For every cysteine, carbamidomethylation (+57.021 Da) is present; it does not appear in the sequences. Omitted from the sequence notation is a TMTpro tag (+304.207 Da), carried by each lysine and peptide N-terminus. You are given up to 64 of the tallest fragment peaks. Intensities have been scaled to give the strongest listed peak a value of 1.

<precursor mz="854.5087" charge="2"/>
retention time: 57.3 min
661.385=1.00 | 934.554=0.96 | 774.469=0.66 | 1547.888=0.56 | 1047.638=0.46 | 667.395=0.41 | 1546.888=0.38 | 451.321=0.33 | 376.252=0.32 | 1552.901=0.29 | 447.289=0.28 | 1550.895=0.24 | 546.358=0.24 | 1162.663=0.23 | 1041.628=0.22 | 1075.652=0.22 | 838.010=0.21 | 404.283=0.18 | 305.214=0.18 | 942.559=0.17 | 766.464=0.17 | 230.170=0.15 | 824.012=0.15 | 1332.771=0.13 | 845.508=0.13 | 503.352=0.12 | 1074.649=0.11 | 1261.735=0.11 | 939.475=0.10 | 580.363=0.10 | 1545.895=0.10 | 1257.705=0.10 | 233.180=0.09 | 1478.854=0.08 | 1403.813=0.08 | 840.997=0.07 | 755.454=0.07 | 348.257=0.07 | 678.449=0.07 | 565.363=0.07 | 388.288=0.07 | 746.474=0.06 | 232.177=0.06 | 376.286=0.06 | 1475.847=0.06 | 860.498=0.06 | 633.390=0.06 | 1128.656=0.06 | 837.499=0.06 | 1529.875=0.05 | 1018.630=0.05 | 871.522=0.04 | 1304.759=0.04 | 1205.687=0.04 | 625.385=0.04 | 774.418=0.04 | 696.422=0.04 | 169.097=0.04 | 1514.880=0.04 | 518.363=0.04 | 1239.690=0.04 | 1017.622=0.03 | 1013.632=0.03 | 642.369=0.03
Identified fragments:
ion	m/z
internal-PA	169.097
intact tag	305.214
a(1)	348.257
b(1)	376.252
b(2)	447.289
y(1)	451.321
a(3)	518.363
b(3)	546.358
y(2)	580.363
a(4)	633.390
b(4)	661.385
y(3)	667.395
a(5)	746.474
y(4)	766.464
b(5)	774.469
y(5)	837.499
prec-H2O 2+	845.508
b(6)	871.522
y(6)	934.554
b(7)	942.559
a(8)	1013.632
b(8)	1041.628
y(7)	1047.638
b(9)	1128.656
y(8)	1162.663
b(10)-H2O	1239.690
b(10)	1257.705
y(9)	1261.735
y(10)	1332.771
Leading candidate: AAVDLPAVSEK
How sure: 99%
Modified residues: only the fixed ones | Calculated mass: 1707.0064 Da | Precursor mass error: -2.1 ppm | Explained intensity: 62% | Cleavages seen: 10 of 10 | From protein: Pyruvate kinase PKM (Pkm, P52480) | Protein positions: 214-224 | Species: Mus musculus | Precursor neutral mass: 1707.003 Da | Cleavage: one end was not made by the enzyme

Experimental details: Derived from Mus musculus. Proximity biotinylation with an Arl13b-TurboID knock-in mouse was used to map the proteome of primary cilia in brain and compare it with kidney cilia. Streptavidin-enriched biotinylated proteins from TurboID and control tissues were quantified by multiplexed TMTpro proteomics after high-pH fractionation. Conditions of this sample: extract: streptavidin-enriched biotinylated proteins; fraction: fraction 6. The sample was digested using trypsin. Peptide fragmentation: HCD.